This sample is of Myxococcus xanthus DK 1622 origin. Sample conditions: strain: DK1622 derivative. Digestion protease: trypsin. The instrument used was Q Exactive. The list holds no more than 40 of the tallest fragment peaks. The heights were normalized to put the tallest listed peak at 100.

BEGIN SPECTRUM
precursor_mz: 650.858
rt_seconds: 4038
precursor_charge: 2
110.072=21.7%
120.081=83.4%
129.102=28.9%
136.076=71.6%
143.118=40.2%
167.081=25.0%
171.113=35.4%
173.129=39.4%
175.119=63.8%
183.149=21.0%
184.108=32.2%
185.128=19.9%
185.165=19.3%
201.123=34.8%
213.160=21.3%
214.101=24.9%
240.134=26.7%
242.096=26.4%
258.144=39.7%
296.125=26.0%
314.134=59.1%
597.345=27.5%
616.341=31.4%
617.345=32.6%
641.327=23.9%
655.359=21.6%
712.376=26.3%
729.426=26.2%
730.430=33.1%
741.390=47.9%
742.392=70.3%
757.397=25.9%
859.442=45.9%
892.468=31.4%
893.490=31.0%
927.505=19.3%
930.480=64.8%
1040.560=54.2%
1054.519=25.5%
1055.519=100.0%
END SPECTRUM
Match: GLSIAFDLATHR, probability 90%
Elemental formula: C58H93N17O17 | Calculated monoisotopic mass: 1299.6935 Da | Intensity explained: 32% | Bonds covered: 7 of 11 | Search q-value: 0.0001 | Protein: methylmalonyl-CoA mutase (mutB, Q1DA39) | Location: 116-127 | Observed mass: 1299.701 Da | Order taken from the database: G1-L2, L8-H11
Identified fragments:
immonium H 110.072
immonium F 120.081
a2+ 143.118
b2+ 171.113
y1+ 175.119
b3-H2O+ 240.134
b3+ 258.144
y5+ 597.345
y6+ 712.376
y7+ 859.442
y8+ 930.480